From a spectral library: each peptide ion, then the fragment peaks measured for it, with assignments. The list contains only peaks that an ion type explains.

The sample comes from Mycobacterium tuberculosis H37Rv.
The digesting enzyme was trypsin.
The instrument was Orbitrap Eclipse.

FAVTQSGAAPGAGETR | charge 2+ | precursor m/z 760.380
120.081 | 7 <F immonium>
173.129 | 1 <int(VT-CO)>
175.119 | 4 <y1>
183.115 | 1 <int(VT-H2O)>
191.118 | 15 <a2>
201.124 | 6 <int(VT)>
212.103 | 2 <int(TQ-H2O)>
216.098 | 2 <int(QS)>
219.113 | 32 <b2>
230.114 | 10 <int(TQ)>
254.150 | 3 <int(AVT-H2O)>
272.163 | 2 <int(AVT)>
276.167 | 11 <y2>
299.136 | 3 <int(TQS-H2O)>
311.172 | 3 <int(VTQ-H2O)>
317.147 | 3 <int(TQS)>
318.182 | 12 <b3>
329.183 | 3 <int(VTQ)>
401.220 | 7 <b4-H2O>
412.182 | 2 <int(PGAGE)>
419.230 | 9 <b4>
445.207 | 2 <y4-NH3>
462.232 | 6 <y4>
516.247 | 2 <y5-NH3>
529.278 | 2 <b5-H2O>
530.263 | 2 <b5-NH3>
533.271 | 3 <y5>
542.266 | 4 <y12-H2O++>
542.761 | 1 <y12-NH3++>
547.290 | 2 <b5>
551.268 | 2 <y12++>
590.290 | 4 <y6>
592.788 | 3 <y13-H2O++>
616.305 | 2 <b6-H2O>
634.323 | 2 <b6>
642.326 | 1 <y14-H2O++>
669.333 | 2 <y7-H2O>
670.319 | 5 <y7-NH3>
687.345 | 100 <y7>
740.375 | 2 <y8-H2O>
744.367 | 2 <b8-H2O>
758.381 | 38 <y8>
762.381 | 1 <b8>
815.410 | 2 <b9-H2O>
829.419 | 15 <y9>
833.423 | 2 <b9>
886.440 | 53 <y10>
955.463 | 3 <y11-H2O>
973.471 | 89 <y11>
1083.513 | 4 <y12-H2O>
1084.506 | 10 <y12-NH3>
1101.530 | 29 <y12>
1202.578 | 36 <y13>
1301.646 | 4 <y14>
Reliability: 0.99

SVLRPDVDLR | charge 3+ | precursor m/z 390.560
112.087 | 2 <R-NH3 immonium>
158.092 | 9 <y1-NH3>
159.113 | 81 <a2>
175.119 | 35 <y1>
185.165 | 10 <int(VL-CO)>
187.108 | 6 <b2>
213.088 | 3 <int(PD)>
213.160 | 4 <int(VL)>
228.652 | 2 <b4++>
270.193 | 7 <y2-H2O>
271.178 | 7 <y2-NH3>
288.203 | 100 <y2>
357.694 | 6 <y6++>
427.183 | 9 <int(PDVD)>
435.745 | 4 <y7++>
456.295 | 5 <b4>
482.274 | 16 <int(LRPD)>
492.286 | 27 <y8++>
502.297 | 6 <y4>
617.323 | 8 <y5>
696.370 | 58 <y6-H2O>
714.379 | 23 <y6>
Reliability: 0.99

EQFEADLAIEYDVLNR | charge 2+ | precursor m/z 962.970
120.081 | 75 <F immonium>
136.076 | 29 <Y immonium>
158.093 | 9 <y1-NH3>
175.119 | 52 <y1>
230.114 | 11 <a2>
240.098 | 76 <b2-H2O>
241.081 | 10 <b2-NH3>
258.109 | 46 <b2>
272.135 | 19 <y2-NH3>
289.162 | 16 <y2>
300.157 | 21 <int(ADL)>
348.157 | 24 <int(FEA)>
385.219 | 8 <y3-NH3>
387.168 | 46 <b3-H2O>
390.128 | 8 <int(EYD-H2O)>
402.247 | 25 <y3>
405.178 | 11 <b3>
408.138 | 10 <int(EYD)>
463.184 | 17 <int(FEAD)>
501.316 | 100 <y4>
516.209 | 16 <b4-H2O>
616.343 | 10 <y5>
779.411 | 41 <y6>
908.449 | 59 <y7>
1021.533 | 58 <y8>
1092.570 | 75 <y9>
1205.655 | 41 <y10>
1320.684 | 30 <y11>
Reliability: 0.99

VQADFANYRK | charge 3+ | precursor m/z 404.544
120.081 | 100 <F immonium>
129.102 | 14 <y1-H2O>
130.086 | 6 <y1-NH3>
136.076 | 14 <Y immonium>
147.113 | 10 <y1>
211.107 | 14 <b2-NH3>
228.134 | 21 <b2>
303.213 | 7 <y2>
315.130 | 6 <int(QAD)>
326.183 | 8 <y5++>
334.141 | 10 <int(ADF)>
391.203 | 4 <y6-NH3++>
399.717 | 24 <y6++>
457.230 | 11 <y7++>
466.279 | 20 <y3>
505.253 | 8 <int(ANYR)>
547.773 | 16 <y9-H2O++>
548.272 | 20 <y9-NH3++>
563.295 | 27 <y4-NH3>
580.323 | 63 <y4>
634.333 | 22 <y5-NH3>
651.359 | 84 <y5>
781.405 | 7 <y6-NH3>
798.431 | 33 <y6>
913.457 | 26 <y7>
984.482 | 6 <y8>
Reliability: 0.99